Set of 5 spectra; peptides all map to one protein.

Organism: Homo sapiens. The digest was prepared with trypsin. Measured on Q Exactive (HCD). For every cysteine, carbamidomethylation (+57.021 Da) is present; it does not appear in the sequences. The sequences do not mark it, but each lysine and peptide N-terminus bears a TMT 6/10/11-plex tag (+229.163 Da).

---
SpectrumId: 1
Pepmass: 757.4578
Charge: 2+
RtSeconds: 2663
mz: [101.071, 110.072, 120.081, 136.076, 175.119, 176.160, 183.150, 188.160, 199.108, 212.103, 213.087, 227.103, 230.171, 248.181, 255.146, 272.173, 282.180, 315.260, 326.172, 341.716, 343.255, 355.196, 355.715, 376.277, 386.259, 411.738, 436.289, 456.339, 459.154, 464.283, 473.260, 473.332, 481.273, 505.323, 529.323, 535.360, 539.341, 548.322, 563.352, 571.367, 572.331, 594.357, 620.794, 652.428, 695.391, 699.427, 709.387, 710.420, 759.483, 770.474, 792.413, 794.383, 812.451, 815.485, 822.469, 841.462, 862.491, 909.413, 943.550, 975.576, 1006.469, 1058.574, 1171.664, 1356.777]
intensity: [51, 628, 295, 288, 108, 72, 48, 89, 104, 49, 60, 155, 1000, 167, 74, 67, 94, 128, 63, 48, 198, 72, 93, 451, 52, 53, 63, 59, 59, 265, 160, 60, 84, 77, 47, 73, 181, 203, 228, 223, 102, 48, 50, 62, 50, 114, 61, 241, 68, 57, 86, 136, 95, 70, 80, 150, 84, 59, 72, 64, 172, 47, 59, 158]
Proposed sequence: ILDQYLYK (prob. 99%)
Ion assignments: y1 at 376.277; y2 at 539.341; y3 at 652.428; y4 at 815.485; y5 at 943.550; y6 at 1058.574; y7 at 1171.664; b1 at 343.255; b2 at 456.339; b3 at 571.367; b4 at 699.427; b5 at 862.491; b6 at 975.576; a1 at 315.260; immonium Q at 101.071; immonium Y at 136.076; cleaved tag at 230.171

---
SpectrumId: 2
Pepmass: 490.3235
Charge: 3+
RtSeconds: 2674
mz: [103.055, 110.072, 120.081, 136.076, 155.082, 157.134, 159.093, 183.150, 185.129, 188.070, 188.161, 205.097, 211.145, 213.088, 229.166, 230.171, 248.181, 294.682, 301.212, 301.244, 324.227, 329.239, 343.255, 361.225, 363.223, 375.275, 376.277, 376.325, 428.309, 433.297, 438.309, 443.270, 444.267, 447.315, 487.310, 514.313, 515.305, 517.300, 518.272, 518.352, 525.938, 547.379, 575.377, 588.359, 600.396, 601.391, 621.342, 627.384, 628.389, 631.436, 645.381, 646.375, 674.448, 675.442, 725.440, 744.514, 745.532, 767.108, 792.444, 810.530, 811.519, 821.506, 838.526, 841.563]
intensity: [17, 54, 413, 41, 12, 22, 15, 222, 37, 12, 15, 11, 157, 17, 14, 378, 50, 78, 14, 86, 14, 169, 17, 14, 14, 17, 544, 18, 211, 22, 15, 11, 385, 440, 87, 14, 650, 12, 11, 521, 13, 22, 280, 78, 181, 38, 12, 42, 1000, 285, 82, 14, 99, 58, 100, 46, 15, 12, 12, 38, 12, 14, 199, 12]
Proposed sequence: VDAIPLLAAK (prob. 99%)
Ion assignments: y1 at 376.277; y2 at 447.315; y3 at 518.352; y4 at 631.436; y5 at 744.514; b1 at 329.239; b2 at 444.267; b3 at 515.305; b4 at 628.389; b5 at 725.440; b6 at 838.526; a1 at 301.244; a3 at 487.310; a4 at 600.396; a6 at 810.530; int(AI-CO) at 157.134; int(IP-CO) at 183.150; int(AI) at 185.129; int(IP) at 211.145; int(IPL) at 324.227; cleaved tag at 230.171

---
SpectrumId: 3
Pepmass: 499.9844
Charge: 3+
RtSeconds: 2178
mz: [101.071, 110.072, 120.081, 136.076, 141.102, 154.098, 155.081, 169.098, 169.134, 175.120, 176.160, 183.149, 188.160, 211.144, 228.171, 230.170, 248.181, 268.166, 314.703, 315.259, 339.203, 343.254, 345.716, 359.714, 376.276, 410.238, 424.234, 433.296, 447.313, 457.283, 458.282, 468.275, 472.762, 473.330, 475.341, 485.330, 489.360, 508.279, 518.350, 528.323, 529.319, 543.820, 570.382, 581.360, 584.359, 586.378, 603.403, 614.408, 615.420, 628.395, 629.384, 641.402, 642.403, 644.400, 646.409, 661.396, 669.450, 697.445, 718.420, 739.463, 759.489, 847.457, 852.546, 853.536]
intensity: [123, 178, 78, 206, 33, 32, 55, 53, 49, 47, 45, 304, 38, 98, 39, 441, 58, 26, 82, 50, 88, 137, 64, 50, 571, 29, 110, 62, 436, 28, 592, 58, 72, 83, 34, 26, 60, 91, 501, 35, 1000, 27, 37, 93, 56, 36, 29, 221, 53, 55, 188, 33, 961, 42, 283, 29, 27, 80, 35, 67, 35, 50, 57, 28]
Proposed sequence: LDAIPIQAAK (prob. 99%)
Ion assignments: y1 at 376.276; y2 at 447.313; y3 at 518.350; y4 at 646.409; y5 at 759.489; b1 at 343.254; b2 at 458.282; b3 at 529.319; b4 at 642.403; b5 at 739.463; b6 at 852.546; y4-H2O at 628.395; y4-NH3 at 629.384; a1 at 315.259; a4 at 614.408; int(IP-CO) at 183.149; int(IP) at 211.144; int(PIQ) at 339.203; int(PIQA) at 410.238; immonium Q at 101.071; cleaved tag at 230.170

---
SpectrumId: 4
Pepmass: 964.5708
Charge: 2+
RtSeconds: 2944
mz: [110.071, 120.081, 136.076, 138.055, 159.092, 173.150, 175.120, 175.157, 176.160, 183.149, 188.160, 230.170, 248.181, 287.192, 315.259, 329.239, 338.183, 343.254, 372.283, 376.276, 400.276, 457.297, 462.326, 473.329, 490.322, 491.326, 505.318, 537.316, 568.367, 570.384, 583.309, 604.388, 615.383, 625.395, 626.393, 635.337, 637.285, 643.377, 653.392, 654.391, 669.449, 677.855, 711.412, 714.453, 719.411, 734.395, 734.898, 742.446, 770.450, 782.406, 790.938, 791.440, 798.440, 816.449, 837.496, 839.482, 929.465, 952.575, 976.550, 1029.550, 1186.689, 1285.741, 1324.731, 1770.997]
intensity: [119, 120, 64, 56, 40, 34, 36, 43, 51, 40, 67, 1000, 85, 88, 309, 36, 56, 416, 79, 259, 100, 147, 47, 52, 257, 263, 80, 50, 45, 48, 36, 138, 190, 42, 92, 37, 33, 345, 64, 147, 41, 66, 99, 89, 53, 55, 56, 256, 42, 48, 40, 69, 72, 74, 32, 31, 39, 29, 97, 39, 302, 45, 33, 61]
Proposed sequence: GIGWVPIGSVEVEK (prob. 99%)
Ion assignments: y1 at 376.276; y2 at 505.318; y3 at 604.388; y7 at 976.550; y9 at 1186.689; b1 at 287.192; b2 at 400.276; b3 at 457.297; b4 at 643.377; b5 at 742.446; b7 at 952.575; a2 at 372.283; a4 at 615.383; a5 at 714.453; int(PIGSVE) at 583.309; immonium W at 159.092; cleaved tag at 230.170

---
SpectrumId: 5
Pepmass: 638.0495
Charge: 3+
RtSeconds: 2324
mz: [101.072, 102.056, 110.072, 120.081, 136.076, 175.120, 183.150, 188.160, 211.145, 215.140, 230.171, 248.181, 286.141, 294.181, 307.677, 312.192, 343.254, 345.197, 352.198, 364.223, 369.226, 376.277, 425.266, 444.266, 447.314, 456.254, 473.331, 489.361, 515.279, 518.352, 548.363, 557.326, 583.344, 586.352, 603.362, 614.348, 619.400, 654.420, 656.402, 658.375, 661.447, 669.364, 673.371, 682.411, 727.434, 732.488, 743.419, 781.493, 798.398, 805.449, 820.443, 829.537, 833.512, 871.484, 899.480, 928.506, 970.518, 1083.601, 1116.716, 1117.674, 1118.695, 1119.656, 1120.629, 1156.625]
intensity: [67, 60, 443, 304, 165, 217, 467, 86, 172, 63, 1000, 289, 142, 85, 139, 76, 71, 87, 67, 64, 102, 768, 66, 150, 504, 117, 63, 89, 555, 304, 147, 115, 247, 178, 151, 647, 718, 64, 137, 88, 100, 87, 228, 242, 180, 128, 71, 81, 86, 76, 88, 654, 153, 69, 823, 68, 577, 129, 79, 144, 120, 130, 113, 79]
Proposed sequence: GNNVLGDAIPITAAK (prob. 99%)
Ion assignments: y1 at 376.277; y2 at 447.314; y3 at 518.352; y4 at 619.400; y5 at 732.488; y6 at 829.537; b3 at 515.279; b4 at 614.348; b5 at 727.434; b7 at 899.480; b8 at 970.518; b9 at 1083.601; a4 at 586.352; a7 at 871.484; int(IP-CO) at 183.150; int(IP) at 211.145; int(IT) at 215.140; int(LGD) at 286.141; int(PIT-H2O) at 294.181; int(PIT) at 312.192; cleaved tag at 230.171

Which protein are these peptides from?
Nebulin (NEB, P20929).